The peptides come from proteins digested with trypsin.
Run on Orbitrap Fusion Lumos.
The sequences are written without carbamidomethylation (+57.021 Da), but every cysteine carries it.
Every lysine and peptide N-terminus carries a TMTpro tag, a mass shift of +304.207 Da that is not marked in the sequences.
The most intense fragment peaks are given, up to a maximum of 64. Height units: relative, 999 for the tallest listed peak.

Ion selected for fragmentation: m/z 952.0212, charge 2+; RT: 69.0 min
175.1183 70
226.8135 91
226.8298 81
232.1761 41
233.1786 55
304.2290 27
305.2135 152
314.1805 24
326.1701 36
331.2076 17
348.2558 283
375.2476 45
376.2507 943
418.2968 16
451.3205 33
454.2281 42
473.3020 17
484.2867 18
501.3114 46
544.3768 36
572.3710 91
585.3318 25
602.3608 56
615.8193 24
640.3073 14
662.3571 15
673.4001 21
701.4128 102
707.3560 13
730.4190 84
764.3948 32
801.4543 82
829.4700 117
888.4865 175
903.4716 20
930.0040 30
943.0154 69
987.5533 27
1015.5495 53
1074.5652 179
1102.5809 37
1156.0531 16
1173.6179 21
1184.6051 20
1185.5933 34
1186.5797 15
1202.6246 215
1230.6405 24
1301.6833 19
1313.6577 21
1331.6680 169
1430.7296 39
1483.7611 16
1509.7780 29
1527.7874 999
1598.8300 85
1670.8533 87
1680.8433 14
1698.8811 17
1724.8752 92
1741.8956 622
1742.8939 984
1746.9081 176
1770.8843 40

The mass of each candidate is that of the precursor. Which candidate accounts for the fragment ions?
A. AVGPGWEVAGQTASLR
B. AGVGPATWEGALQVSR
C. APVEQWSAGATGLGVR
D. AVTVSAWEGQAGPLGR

The peptide is APVEQWSAGATGLGVR (C). Per candidate, the matched b and y ions number 4 for A, 10 for B, 24 for C and 4 for D.

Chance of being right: 0.99
Peak identities: 175.1183 is y1; 305.2135 is tag ion; 314.1805 is y3-NH3; 326.1701 is int(PVE); 331.2076 is y3; 348.2558 is a1; 376.2507 is b1; 454.2281 is int(PVEQ); 473.3020 is b2; 484.2867 is y5-NH3; 501.3114 is y5; 544.3768 is a3; 572.3710 is b3; 585.3318 is y6-NH3; 602.3608 is y6; 640.3073 is int(PVEQW); 673.4001 is y7; 701.4128 is b4; 707.3560 is y14-NH3++; 730.4190 is y8; 764.3948 is y15++; 801.4543 is y9; 829.4700 is b5; 888.4865 is y10; 943.0154 is p-H2O++; 987.5533 is a6; 1015.5495 is b6; 1074.5652 is y11; 1102.5809 is b7; 1173.6179 is b8; 1184.6051 is y12-H2O; 1185.5933 is y12-NH3; 1202.6246 is y12; 1230.6405 is b9; 1301.6833 is b10; 1313.6577 is y13-H2O; 1331.6680 is y13; 1430.7296 is y14; 1509.7780 is y15-H2O; 1527.7874 is y15